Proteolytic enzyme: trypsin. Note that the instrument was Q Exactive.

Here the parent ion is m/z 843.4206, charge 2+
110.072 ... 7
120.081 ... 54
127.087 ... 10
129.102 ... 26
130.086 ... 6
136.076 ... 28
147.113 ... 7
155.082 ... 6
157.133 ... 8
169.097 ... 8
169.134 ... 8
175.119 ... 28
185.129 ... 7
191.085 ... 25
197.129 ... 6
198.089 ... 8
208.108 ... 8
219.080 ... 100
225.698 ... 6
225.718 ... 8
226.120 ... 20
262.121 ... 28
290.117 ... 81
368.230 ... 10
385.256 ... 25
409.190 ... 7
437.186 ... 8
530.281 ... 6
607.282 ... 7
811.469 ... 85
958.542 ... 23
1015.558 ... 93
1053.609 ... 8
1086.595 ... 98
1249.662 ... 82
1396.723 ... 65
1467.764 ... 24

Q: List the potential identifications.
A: M[Oxidation]AAFYAGFPETVPIR (prob. 0.99)

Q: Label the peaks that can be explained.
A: 120.08 = immonium F | 136.08 = immonium Y | 155.08 = b2-CH4SO | 169.13 = internal VP-CO | 175.12 = y1 | 191.09 = a2 | 197.13 = internal VP | 219.08 = b2 | 226.12 = b3-CH4SO | 262.12 = a3 | 290.12 = b3 | 368.23 = y3-NH3 | 385.26 = y3 | 409.19 = a4 | 437.19 = b4 | 811.47 = y7 | 958.54 = y8 | 1015.56 = y9 | 1086.60 = y10 | 1249.66 = y11 | 1396.72 = y12 | 1467.76 = y13

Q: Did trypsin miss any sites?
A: The peptide contains none.

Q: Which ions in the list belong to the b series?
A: b2, b3 and b4.

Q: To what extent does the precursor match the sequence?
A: The error is -1.0 ppm, given a calculated m/z of 843.4214.

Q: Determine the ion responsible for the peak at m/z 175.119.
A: The signal at m/z 175.119 corresponds to y1, namely the last residue (R), charge 1+.